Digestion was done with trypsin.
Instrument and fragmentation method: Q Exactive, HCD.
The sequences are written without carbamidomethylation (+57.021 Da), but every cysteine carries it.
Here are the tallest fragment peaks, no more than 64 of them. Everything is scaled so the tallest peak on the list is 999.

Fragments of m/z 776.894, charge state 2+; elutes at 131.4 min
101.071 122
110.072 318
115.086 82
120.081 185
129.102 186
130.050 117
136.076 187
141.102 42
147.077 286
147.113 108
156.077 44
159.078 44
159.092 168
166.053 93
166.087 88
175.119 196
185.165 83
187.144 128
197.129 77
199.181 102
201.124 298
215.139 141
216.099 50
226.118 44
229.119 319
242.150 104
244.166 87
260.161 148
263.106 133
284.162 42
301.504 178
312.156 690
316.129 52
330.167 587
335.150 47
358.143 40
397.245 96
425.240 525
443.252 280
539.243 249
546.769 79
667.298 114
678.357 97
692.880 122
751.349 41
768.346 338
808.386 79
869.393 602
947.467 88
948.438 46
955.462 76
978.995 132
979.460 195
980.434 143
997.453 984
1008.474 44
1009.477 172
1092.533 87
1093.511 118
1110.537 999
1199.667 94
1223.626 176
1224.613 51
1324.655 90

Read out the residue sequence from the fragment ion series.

Precursor m/z 776.894 at 2+ works out to 1551.773 Da neutral mass.

y series, reading in from the C-terminus, initial value water plus a proton (19.018):
y1 175.119: +156.101 = R
y2 335.150: +160.031 = C(+57.02)
y4 539.243: +204.093 = a gap, perhaps F + G
y5 667.298: +128.055 = Q
y6 768.346: +101.048 = T
y7 869.393: +101.047 = T
y8 997.453: +128.060 = Q
y9 1110.537: +113.084 = L/I
y10 1223.626: +113.089 = L/I
Remaining mass between the last y ion and MH+: 329.15 = an unread stretch

In the b series, reading runs from the N-terminus and begins at a proton (1.007):
b2 229.119: +228.112 = a gap, perhaps D + L/I, or E + V, or M + P
b3 330.167: +101.048 = T
b4 443.252: +113.085 = L/I

These steps get as far as {228.112}TLLQTTQ{204.093}CR, leaving the gaps open. Mass does not tell L from I, so L stands for either.

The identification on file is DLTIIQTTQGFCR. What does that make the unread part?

- DL: calculated 228.111, observed 228.112
- GF: calculated 204.090, observed 204.093
Calculated mass 1551.772 Da; observed 1551.773 Da.

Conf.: 99%
Fragment matches: 175.119 -> y1 | 335.150 -> y2 | 539.243 -> y4 | 667.298 -> y5 | 768.346 -> y6 | 869.393 -> y7 | 997.453 -> y8 | 1110.537 -> y9 | 1223.626 -> y10 | 229.119 -> b2 | 330.167 -> b3 | 443.252 -> b4 | 980.434 -> y8-NH3 | 1092.533 -> y9-H2O | 1093.511 -> y9-NH3 | 546.769 -> y9-H2O²⁺ | 312.156 -> b3-H2O | 425.240 -> b4-H2O | 201.124 -> a2 | 187.144 -> internal LT-CO | 197.129 -> internal LT-H2O | 215.139 -> internal LT | 242.150 -> internal IQ | 101.071 -> imm Q | 120.081 -> imm F